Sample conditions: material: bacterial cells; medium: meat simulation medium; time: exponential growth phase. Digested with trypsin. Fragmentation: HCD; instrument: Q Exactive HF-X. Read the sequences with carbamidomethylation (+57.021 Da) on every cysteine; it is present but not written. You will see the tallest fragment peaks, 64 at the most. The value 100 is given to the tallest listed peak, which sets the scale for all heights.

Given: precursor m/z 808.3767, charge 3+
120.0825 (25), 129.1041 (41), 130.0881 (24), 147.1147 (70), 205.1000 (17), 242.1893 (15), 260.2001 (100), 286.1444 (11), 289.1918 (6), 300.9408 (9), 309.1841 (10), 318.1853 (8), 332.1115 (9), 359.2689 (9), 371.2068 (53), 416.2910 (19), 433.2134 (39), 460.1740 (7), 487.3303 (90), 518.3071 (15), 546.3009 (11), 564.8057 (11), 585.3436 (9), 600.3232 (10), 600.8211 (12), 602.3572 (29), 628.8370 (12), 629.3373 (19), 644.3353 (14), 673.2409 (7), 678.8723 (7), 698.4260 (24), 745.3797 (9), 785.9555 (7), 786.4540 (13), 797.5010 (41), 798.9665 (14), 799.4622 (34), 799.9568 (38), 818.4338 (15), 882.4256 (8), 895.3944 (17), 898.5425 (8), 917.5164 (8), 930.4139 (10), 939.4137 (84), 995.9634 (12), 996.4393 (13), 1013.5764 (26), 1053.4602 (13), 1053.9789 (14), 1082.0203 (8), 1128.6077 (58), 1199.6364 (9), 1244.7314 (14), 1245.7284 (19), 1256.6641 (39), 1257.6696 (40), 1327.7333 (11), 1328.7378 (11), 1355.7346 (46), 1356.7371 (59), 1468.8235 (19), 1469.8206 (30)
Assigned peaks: 939.4137 is y16++; 147.1147 is y1; 129.1041 is y1-H2O; 433.2134 is b4; 120.0825 is imm(F); 130.0881 is y1-NH3; 205.1000 is b2; 518.3071 is a5; 644.3353 is y6; 1053.4602 is y18++; 995.9634 is y17++; 286.1444 is int GLD; 546.3009 is b5; 930.4139 is b16-NH3++; 745.3797 is y7; 332.1115 is int N[Deamidated]DT; 318.1853 is b3; 673.2409 is int PN[Deamidated]DTED; 289.1918 is y3
Peptide: FGLDLPN[Deamidated]DTEDWHHTPEEAAK (prob. 75%)
Measured neutral mass: 2422.108 Da